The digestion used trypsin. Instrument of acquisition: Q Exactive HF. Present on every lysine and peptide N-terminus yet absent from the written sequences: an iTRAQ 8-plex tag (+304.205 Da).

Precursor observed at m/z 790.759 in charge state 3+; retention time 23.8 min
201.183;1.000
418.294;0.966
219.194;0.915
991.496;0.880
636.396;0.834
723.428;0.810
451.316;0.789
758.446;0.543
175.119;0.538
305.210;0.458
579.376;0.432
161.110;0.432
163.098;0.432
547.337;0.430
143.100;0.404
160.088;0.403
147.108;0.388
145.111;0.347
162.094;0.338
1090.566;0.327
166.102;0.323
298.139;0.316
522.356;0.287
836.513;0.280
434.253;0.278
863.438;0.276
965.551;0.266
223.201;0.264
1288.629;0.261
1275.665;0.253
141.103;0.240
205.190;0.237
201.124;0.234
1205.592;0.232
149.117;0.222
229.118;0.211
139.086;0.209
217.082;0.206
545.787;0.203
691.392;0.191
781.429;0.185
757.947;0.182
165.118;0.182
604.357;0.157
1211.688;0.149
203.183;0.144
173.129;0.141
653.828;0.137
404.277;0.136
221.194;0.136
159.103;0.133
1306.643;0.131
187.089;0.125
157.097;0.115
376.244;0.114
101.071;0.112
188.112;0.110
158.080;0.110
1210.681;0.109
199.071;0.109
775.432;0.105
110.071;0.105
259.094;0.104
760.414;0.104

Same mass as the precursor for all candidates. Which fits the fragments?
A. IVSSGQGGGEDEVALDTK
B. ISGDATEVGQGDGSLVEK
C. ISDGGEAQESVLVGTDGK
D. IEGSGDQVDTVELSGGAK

Which one? D, IEGSGDQVDTVELSGGAK.

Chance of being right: 0.99
Fragment ions: 451.316 y_1, 522.356 y_2, 579.376 y_3, 636.396 y_4, 723.428 y_5, 836.513 y_6, 965.551 y_7, 418.294 b_1, 547.337 b_2, 604.357 b_3, 691.392 b_4, 863.438 b_6, 991.496 b_7, 1090.566 b_8, 1205.592 b_9, 1306.643 b_10, 1288.629 b_10-H2O, 101.071 imm Q, 305.210 whole tag